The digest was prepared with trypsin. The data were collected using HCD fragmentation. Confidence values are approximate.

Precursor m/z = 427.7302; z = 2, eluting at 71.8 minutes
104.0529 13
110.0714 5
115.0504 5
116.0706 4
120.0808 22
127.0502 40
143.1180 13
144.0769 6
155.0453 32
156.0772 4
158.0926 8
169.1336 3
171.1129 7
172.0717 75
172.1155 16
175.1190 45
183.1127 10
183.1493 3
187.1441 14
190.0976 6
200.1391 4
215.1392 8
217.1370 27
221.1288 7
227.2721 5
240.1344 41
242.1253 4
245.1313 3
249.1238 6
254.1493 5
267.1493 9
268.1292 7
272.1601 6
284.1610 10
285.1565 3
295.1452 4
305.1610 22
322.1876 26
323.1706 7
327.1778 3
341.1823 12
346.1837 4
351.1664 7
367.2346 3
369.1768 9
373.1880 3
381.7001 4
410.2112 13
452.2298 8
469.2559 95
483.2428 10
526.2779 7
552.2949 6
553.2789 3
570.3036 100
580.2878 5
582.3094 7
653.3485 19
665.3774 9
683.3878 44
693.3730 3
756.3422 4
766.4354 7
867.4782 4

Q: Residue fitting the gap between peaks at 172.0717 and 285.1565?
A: Taking the difference yields 113.0848, in agreement with leucine or isoleucine (L/I), residue mass 113.0841.

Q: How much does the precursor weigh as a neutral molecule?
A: First m/z − 1.00728, then × 2: 853.446 Da.

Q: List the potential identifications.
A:
* GNLTFFR	99%

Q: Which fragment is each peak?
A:
m/z 175.1190: y1
m/z 322.1876: y2
m/z 469.2559: y3
m/z 570.3036: y4
m/z 683.3878: y5
m/z 172.0717: b2
m/z 285.1565: b3
m/z 158.0926: y1-NH3
m/z 305.1610: y2-NH3
m/z 452.2298: y3-NH3
m/z 552.2949: y4-H2O
m/z 553.2789: y4-NH3
m/z 665.3774: y5-H2O
m/z 155.0453: b2-NH3
m/z 268.1292: b3-NH3
m/z 369.1768: b4-NH3
m/z 144.0769: a2
m/z 187.1441: internal LT-CO
m/z 215.1392: internal LT
m/z 221.1288: internal TF-CO
m/z 249.1238: internal TF
m/z 267.1493: internal FF-CO
m/z 295.1452: internal FF
m/z 120.0808: imm. F

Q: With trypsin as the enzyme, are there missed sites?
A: Zero.

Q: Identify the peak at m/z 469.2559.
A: m/z 469.2559: y3, the last 3 residues (FFR), charge 1+.

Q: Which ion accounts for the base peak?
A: The ion y4 accounts for m/z 570.3036: the last 4 residues (TFFR), charge 1+.